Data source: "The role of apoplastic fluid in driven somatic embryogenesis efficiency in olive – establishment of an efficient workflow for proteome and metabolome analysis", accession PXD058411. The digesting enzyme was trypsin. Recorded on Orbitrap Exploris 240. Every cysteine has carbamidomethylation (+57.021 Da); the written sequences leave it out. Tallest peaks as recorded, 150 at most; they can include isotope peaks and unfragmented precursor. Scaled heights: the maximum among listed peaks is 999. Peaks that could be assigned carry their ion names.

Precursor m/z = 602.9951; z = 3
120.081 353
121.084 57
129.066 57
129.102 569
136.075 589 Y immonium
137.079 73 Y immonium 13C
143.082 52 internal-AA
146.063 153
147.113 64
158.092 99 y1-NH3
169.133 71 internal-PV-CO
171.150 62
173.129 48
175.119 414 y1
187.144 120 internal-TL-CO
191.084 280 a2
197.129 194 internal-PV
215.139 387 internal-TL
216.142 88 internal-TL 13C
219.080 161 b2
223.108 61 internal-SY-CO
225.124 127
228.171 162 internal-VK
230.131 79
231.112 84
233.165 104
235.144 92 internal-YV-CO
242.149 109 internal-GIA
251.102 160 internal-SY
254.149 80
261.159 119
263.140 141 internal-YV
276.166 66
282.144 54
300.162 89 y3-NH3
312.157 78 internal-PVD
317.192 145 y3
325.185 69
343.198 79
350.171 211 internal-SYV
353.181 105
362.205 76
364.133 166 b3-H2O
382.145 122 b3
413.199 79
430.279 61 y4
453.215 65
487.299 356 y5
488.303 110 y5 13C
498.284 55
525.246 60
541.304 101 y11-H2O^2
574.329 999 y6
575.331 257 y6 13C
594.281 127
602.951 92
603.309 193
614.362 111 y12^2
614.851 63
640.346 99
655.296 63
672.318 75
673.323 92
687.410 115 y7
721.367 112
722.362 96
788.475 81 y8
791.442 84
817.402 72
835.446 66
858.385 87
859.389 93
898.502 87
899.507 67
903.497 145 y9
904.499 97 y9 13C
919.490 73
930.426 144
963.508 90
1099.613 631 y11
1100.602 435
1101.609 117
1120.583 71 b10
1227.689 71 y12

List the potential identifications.
MSYVVKPVDTLSGIAAR
Confidence in the match: confident

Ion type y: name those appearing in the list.
y1, y3, y4, y5, y6, y7, y8, y9, y11 and y12.